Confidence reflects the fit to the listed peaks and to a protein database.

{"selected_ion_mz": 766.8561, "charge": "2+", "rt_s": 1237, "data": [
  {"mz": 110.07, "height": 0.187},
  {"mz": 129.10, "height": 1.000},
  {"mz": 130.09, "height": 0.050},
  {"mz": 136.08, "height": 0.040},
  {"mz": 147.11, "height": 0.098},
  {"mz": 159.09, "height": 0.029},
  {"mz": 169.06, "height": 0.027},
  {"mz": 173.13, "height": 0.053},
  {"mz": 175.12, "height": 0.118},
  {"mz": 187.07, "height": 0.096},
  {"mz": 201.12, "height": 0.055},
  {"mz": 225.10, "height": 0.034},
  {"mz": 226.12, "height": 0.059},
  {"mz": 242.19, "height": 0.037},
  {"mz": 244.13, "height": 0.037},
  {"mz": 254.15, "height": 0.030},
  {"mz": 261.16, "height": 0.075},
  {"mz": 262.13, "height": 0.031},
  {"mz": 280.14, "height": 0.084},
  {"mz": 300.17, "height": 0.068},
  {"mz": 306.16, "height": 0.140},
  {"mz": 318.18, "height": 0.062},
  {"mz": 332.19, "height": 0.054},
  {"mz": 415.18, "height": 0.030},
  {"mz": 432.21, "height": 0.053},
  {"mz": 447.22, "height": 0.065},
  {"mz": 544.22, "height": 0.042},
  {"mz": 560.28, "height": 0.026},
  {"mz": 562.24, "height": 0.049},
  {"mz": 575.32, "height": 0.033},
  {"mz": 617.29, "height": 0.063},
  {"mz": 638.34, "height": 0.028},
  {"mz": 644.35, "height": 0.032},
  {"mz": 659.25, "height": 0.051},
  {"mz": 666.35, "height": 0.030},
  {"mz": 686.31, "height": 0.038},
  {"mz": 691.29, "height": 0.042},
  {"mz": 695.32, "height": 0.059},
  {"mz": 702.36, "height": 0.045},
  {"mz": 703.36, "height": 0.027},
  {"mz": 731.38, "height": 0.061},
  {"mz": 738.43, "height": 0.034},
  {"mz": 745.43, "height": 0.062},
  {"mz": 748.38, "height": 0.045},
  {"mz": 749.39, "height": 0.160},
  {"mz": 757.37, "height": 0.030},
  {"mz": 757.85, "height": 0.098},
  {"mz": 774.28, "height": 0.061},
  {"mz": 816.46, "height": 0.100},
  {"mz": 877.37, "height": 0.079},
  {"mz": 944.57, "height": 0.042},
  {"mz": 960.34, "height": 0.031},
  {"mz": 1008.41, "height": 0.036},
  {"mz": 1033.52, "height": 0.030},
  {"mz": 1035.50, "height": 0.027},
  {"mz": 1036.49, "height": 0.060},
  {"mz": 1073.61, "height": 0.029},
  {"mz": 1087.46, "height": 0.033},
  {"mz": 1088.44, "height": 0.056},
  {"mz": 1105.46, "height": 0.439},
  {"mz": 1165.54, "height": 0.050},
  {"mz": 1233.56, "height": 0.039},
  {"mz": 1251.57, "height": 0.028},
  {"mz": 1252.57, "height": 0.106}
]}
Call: EGIKPMWEDDANK
Assignment confidence: almost certain
Other contenders: -
Mods: none
Calculated mass: 1531.6977 Da
Share of listed intensity explained: 54%
Backbone bonds with an ion: 11 of 12
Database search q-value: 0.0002
From protein: Eukaryotic translation initiation factor 4E type 2 (EIF4E2, O60573)
Protein positions: 118-130
Observed mass: 1531.698 Da
Residues the ladder does not order: E1-G2
Fragment annotation: 147.11 -> y1 | 261.16 -> y2 | 332.19 -> y3 | 447.22 -> y4 | 562.24 -> y5 | 691.29 -> y6 | 877.37 -> y7 | 1008.41 -> y8 | 1105.46 -> y9 | 1233.56 -> y10 | 617.29 -> y10²⁺ | 187.07 -> b2 | 129.10 -> y1-H2O | 130.09 -> y1-NH3 | 244.13 -> y2-NH3 | 1087.46 -> y9-H2O | 1088.44 -> y9-NH3 | 169.06 -> b2-H2O | 638.34 -> b6-H2O | 757.85 -> precursor-H2O²⁺ | 415.18 -> int PMW | 544.22 -> int PMWE | 659.25 -> int PMWED | 774.28 -> int PMWEDD | 159.09 -> immonium W

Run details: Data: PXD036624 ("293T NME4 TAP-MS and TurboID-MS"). Sample origin: Homo sapiens. Conditions of this sample: strain: HEK293T; material: cells; treatment: bait: NME4. The proteins had been digested by trypsin. Instrument: Q Exactive HF; fragmentation: HCD.